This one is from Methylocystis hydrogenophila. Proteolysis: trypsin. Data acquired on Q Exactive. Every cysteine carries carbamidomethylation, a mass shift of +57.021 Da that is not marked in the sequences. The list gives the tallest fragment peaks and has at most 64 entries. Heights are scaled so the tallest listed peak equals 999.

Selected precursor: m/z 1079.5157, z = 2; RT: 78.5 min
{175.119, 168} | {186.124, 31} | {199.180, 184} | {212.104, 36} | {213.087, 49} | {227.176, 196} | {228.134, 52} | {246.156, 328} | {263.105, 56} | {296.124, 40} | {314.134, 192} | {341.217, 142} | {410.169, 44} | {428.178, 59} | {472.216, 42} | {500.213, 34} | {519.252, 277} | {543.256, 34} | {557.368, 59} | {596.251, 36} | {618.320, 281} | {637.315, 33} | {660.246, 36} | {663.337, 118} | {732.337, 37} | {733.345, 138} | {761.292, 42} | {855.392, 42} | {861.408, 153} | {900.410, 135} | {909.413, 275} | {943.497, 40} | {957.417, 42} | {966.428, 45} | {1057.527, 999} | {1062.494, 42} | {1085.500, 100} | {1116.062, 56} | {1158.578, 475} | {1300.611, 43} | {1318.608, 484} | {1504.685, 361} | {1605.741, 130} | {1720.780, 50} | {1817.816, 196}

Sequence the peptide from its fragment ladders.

The precursor, m/z 1079.5157 with charge state 2+, has neutral mass 2157.017 Da.

The y ladder begins at 19.018 (water plus a proton) and is read from the C-terminus:
y1 175.119: +156.101 = R
y2 246.156: +71.037 = A
y? 519.252: +273.096 = a gap (could be C(+57.02) + L/I, or S + W, in either order)
y? 618.320: +99.068 = V
y? 733.345: +115.025 = D
y? 861.408: +128.063 = Q
y? 1057.527: +196.119 = a gap (could be P + V, in either order)
y? 1158.578: +101.051 = T
y? 1318.608: +160.030 = C(+57.02)
y? 1504.685: +186.077 = W
y? 1605.741: +101.056 = T
y? 1817.816: +212.075 = a gap (could be D + P, in either order)
From the end of the y ladder to the whole peptide (MH+): 340.21 = a gap, left open

Reading the b ions from the N-terminus, with a proton (1.007) as the start:
b2 227.176: +226.169 = a mass that would fit L/I + L/I
b3 341.217: +114.041 = N

From these steps alone: <226.169>N<212.075>TWCT<196.119>QDV<273.096>AR.

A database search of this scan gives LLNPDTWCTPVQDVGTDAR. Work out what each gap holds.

226.169 = LL (calculated 226.168)
212.075 = PD (calculated 212.080)
196.119 = PV (calculated 196.121)
273.096 = GTD (calculated 273.096)
Total: 2157.016 Da calculated, 2157.017 Da from the precursor.

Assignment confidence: firm, 99%
Peaks accounted for: 175.119 y1, 199.180 a2, 212.104 int. NP, 213.087 int. PD, 227.176 b2, 228.134 int. LN, 246.156 y2, 296.124 int. PDT-18, 314.134 int. PDT, 341.217 b3, 428.178 int. NPDT, 500.213 int. PDTW, 519.252 y5, 618.320 y6, 637.315 b6-17, 660.246 int. PDTWC, 733.345 y7, 761.292 int. PDTWCT, 861.408 y8, 900.410 y16-18^2+, 909.413 y16^2+, 966.428 y17^2+, 1057.527 y10, 1158.578 y11, 1318.608 y12, 1504.685 y13, 1605.741 y14, 1817.816 y16